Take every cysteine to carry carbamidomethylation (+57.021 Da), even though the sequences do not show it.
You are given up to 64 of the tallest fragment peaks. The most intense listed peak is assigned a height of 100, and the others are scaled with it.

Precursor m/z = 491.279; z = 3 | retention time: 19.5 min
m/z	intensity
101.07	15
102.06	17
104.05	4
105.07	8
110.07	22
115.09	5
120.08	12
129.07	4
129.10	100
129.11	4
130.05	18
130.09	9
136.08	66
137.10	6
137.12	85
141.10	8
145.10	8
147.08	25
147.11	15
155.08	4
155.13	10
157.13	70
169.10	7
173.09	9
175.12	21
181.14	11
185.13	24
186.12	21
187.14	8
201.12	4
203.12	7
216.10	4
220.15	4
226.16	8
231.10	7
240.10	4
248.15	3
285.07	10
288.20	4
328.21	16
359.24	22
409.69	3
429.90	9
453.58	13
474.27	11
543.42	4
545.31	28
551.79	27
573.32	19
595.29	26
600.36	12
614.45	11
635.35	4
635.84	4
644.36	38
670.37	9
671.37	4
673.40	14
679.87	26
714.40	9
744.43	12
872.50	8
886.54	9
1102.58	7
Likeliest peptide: LAGKTEQAKADLAR - 99%
Modifications: none
Backbone bonds with an ion: 10 of 13
Organism: Homo sapiens
Order not fixed by the main ion series: G3-K4, T5-E6, L12-A13
Annotation: y1 175.12, y3 359.24, y4 474.27, y5 545.31, y6 673.40, y7 744.43, y8 872.50, y10 1102.58, y10^2+ 551.79, y12^2+ 644.36, y12^3+ 429.90, y13^2+ 679.87, b2 185.13, y12-H2O^2+ 635.35, y12-NH3^2+ 635.84, y13-NH3^2+ 671.37, a2 157.13, Imm-Q 101.07, Imm-E 102.06

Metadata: In terms of species, the sample is from Homo sapiens. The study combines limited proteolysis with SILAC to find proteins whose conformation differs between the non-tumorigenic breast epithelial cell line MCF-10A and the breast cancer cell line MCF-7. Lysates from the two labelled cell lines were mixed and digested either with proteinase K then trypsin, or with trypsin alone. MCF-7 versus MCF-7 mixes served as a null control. Sample conditions: strain: MCF-7; material: cell lysate; method: SILAC, Q Exactive; silac pair: MCF-7 vs MCF-7 control. Fragmentation | HCD.